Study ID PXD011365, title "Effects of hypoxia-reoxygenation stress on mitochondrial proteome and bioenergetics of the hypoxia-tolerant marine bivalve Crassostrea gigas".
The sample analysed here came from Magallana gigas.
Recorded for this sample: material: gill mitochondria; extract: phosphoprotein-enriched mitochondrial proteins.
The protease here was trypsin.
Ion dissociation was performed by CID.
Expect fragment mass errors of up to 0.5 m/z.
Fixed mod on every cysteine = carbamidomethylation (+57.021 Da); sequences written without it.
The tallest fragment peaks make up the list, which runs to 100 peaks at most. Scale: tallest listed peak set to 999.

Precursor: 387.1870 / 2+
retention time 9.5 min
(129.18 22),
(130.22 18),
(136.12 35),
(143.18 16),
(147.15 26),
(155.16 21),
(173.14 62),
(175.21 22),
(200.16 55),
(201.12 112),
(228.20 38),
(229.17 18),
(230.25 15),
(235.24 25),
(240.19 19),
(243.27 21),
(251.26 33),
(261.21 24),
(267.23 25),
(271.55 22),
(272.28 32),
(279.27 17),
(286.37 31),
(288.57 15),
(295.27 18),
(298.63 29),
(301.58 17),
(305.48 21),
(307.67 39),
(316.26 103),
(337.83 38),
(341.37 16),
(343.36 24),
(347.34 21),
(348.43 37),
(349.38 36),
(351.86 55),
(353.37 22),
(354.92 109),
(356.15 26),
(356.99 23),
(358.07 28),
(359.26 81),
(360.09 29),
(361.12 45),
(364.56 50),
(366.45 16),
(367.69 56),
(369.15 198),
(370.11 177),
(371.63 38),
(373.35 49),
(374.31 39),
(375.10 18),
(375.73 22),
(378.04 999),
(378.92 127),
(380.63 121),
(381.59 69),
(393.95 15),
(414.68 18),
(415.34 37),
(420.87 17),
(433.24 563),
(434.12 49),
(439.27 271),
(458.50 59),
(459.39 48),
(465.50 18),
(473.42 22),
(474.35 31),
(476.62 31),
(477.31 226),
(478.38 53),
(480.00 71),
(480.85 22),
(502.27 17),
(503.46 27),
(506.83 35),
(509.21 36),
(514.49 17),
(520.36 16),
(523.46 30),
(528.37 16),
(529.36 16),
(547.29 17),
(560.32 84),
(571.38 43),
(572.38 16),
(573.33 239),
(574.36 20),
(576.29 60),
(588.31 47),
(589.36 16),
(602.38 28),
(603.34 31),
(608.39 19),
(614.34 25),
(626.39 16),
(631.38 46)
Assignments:
* 147.15 = y1+ +K
* 359.26 = y3+ +DP
* 573.33 = y5+ +DV
* 201.12 = b2+ +EA
* 316.26 = b3+ +D
* 129.18 = y1-H2O+
* 173.14 = a2+
* 378.04 = precursor-H2O++
* 574.36 = y5+ iso1
Assignment: EADVDPK
Confidence: 80%
Precursor neutral mass: 772.359 Da